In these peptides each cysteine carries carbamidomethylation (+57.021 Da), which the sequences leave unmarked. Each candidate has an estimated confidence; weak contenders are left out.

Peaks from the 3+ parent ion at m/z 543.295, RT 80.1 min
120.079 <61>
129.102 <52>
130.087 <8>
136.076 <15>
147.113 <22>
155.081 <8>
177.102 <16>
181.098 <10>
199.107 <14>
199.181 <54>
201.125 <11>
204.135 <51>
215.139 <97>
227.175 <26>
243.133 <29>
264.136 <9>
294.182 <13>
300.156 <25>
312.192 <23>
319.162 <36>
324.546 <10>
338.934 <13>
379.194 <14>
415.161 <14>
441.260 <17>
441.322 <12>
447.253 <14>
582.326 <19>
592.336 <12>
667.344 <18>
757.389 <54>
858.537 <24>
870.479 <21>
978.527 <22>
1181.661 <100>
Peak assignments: y1+ +K 147.113; y2+ +G 204.135; y3+ +N(+0.98) 319.162; y4+ +K 447.253; y6+ +YF 757.389; y6++ 379.194; y7+ +L 870.479; y10+ +PTL 1181.661; b2+ +IE 243.133; b3+ +G 300.156; y1-H2O+ 129.102; y1-NH3+ 130.087; y10-H2O++ 582.326; a2+ 215.139; int(PT-H2O) 181.098; int(PT) 199.107; int(LL-CO) 199.181; int(LL) 227.175; int(PTL-H2O) 294.182; int(PTL) 312.192; imm F 120.079; imm Y 136.076
Proposed peptide: IEGFPTLLYFKN(+0.98)GK, 0.99
Theoretical neutral mass: 1626.8657 Da; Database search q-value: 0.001; From protein: Thioredoxin-related protein, putative (PF3D7_1352500, Q8IDH5); Residues the ladder does not order: I1-E2, P5-L7, Y9-F10

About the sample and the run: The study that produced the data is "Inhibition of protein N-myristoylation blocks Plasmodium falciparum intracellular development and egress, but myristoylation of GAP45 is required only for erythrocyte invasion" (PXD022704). The sample analysed here came from Plasmodium falciparum 3D7. The sample: strain: 3D7; material: schizont-stage parasites (saponin-lysed infected erythrocytes); treatment: vehicle (DMSO); time: 11 hours labelling, 34 to 45 hours post-invasion; medium: RPMI 1640 with Albumax II; extract: YnMyr-labelled proteins, neutravidin enriched. Proteolytic enzyme: trypsin. MS used: Q Exactive.